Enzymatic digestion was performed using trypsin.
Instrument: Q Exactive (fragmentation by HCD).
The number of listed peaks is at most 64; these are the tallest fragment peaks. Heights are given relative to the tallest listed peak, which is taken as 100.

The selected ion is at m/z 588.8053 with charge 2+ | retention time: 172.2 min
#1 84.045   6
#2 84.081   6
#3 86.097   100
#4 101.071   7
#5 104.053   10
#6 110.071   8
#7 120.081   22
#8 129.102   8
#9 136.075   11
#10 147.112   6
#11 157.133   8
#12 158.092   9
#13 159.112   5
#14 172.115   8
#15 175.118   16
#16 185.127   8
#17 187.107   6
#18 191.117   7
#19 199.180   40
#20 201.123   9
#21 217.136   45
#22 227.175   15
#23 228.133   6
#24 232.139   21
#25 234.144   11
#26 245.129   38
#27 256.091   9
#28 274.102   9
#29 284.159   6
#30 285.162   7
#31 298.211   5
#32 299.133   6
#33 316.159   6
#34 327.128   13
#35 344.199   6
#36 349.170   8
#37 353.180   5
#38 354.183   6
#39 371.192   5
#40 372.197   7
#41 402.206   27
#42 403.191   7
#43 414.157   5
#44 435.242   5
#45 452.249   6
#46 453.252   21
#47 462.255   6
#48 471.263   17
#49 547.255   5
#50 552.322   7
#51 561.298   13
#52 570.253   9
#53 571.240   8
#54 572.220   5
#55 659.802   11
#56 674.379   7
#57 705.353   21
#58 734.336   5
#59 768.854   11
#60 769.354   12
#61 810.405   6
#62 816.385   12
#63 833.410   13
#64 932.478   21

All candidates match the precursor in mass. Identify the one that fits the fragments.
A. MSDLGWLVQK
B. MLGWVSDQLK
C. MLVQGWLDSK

Candidate C. A count of matched b and y ions gives 1 for A, 3 for B and 10 for C.

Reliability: very strong, 99%
Fragment assignments:
147.112,y(1) +K
234.144,y(2) +S
349.170,y(3) +D
462.255,y(4) +L
705.353,y(6) +GW
353.180,y(6) 2+
833.410,y(7) +Q
932.478,y(8) +V
245.129,b(2) +ML
344.199,b(3) +V
129.102,y(1)-H2O
316.159,y(5)-NH3 2+
816.385,y(7)-NH3
217.136,a(2)
84.045,imm. Q-NH3
84.081,imm. K-NH3
86.097,imm. L/I
101.071,imm. Q
104.053,imm. M